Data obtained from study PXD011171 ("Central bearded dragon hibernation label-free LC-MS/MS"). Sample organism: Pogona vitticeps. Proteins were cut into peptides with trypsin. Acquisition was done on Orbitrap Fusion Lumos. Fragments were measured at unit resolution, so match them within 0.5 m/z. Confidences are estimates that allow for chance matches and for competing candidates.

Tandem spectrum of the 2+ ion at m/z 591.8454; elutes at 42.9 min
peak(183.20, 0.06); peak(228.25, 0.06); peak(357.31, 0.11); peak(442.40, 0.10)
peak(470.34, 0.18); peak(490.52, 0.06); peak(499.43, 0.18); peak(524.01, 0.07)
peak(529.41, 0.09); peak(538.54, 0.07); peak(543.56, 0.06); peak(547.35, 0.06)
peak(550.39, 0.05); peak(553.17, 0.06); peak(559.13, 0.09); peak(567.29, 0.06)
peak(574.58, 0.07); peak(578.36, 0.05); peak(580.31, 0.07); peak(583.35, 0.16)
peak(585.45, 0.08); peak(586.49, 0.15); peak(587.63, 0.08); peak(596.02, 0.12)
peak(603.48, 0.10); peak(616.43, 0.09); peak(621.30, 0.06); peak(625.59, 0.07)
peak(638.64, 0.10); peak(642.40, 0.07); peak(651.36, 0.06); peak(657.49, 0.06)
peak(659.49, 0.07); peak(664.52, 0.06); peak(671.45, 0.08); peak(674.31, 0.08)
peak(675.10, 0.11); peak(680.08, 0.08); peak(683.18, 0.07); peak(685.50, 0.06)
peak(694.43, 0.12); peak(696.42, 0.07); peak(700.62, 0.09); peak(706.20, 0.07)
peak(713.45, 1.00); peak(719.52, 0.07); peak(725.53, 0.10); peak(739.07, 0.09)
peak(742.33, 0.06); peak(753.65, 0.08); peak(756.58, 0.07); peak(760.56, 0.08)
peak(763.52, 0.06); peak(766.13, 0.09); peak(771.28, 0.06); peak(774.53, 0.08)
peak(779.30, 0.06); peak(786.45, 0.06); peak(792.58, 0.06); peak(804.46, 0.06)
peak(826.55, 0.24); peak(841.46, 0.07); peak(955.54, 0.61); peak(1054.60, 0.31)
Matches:
1. KVELPSVSPAR - 99%
Mods: none
Precursor mass error: -0.5 ppm
Bond coverage: 7 of 10
Observed mass: 1181.676 Da
Order not fixed by the main ion series: S8-R11
Assignments: b3 at 357.31, a4 at 442.40, b4 at 470.34, y5 at 529.41, b5-NH3 at 550.39, b5 at 567.29, y6 at 616.43, y7-NH3 at 696.42, y7 at 713.45, a7 at 725.53, b7 at 753.65, y8 at 826.55, y9 at 955.54, y10 at 1054.60